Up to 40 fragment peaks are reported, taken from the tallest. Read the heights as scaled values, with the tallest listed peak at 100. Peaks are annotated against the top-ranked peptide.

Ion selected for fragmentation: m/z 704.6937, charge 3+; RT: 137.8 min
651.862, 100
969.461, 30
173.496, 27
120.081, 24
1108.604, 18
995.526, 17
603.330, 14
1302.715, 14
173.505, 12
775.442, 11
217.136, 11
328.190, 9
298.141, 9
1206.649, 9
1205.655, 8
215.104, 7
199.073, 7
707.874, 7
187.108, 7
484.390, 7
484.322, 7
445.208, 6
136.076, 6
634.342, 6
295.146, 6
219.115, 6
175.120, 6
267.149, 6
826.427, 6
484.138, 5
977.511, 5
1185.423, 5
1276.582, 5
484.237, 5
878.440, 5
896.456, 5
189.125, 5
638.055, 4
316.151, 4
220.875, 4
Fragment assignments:
175.120: y1 +R
775.442: y7
1108.604: y9 +FK(cm)
1205.655: y10 +P
603.330: y10(2+)
1302.715: y11 +P
651.862: y11(2+)
316.151: b3 +ESV
707.874: y12-17(2+)
199.073: b2-18
298.141: b3-18
445.208: b4-18
187.108: internal SV
219.115: internal FA
267.149: internal FF-28
295.146: internal FF
120.081: immonium F
1206.649: y10 isotope
Candidate: ESVFFAEPPFK(cm)AEISSIR (confidence 40%)

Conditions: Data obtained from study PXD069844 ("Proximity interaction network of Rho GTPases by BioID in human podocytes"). Organism: Homo sapiens. The sample: material: immortalized podocytes, streptavidin pulldown; treatment: BioID bait Rac1; genotype: wild type. The digestion used trypsin. The instrument used was Orbitrap Fusion.